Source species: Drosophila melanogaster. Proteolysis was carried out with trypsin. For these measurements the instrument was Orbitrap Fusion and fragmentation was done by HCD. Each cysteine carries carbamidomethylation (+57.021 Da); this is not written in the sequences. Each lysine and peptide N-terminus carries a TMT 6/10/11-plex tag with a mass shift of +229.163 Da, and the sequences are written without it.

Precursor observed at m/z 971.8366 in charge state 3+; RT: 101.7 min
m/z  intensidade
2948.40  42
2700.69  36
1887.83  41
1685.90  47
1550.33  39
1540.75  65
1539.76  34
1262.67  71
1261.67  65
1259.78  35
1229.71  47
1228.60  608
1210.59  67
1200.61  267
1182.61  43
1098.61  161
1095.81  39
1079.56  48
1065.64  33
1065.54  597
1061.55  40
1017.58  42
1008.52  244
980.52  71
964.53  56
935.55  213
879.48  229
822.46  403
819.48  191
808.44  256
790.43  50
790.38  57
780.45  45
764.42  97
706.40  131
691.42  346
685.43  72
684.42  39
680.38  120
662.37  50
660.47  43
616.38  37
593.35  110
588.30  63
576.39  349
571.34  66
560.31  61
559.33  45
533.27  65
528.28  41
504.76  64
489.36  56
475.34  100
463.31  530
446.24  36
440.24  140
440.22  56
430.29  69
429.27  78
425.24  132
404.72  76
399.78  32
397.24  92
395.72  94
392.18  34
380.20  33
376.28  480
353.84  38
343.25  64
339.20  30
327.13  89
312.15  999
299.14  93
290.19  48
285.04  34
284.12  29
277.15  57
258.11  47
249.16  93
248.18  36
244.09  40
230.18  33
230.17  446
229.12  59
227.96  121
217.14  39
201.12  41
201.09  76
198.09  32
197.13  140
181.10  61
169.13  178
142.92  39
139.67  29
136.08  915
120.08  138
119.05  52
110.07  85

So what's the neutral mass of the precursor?
Mass (neutral) 2912.488 Da, computed as (m/z − 1.00728) × 3.

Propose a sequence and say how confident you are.
ISYSQAEGYPVDLYYLMDLSK
Probability: 0.99

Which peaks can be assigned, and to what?
ion	m/z
immonium Y	136.08
int PV-CO	169.13
int PV	197.13
int AE	201.09
int LS	201.12
int DL	229.12
tag ion	230.17
int LY-CO	249.16
int AEG	258.11
int LY	277.15
int YY-CO	299.14
int PVD	312.15
int YY	327.13
b1+	343.25
y1+	376.28
int DLY	392.18
int PVDL	425.24
b2+	430.29
int LYY	440.22
y2+	463.31
y3+	576.39
int PVDLY	588.30
b3+	593.35
b4-H2O+	662.37
b4+	680.38
y4+	691.42
a5+	780.45
b5-H2O+	790.43
b5+	808.44
y5+	822.46
b6+	879.48
y6+	935.55
a7+	980.52
b7+	1008.52
b8+	1065.54
y7+	1098.61
a9+	1200.61
b9-H2O+	1210.59
b9+	1228.60
y8+	1261.67
y8+ 13C	1262.67
b12+	1539.76
y12+	1685.90

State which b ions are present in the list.
b1, b2, b3, b4, b5, b6, b7, b8, b9 and b12.

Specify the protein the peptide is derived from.
Integrin beta-PS (mys, P11584), residues 175 to 195.

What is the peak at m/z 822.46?
Assignment for m/z 822.46: y5+, i.e. the last 5 residues (MDLSK), charge 1+.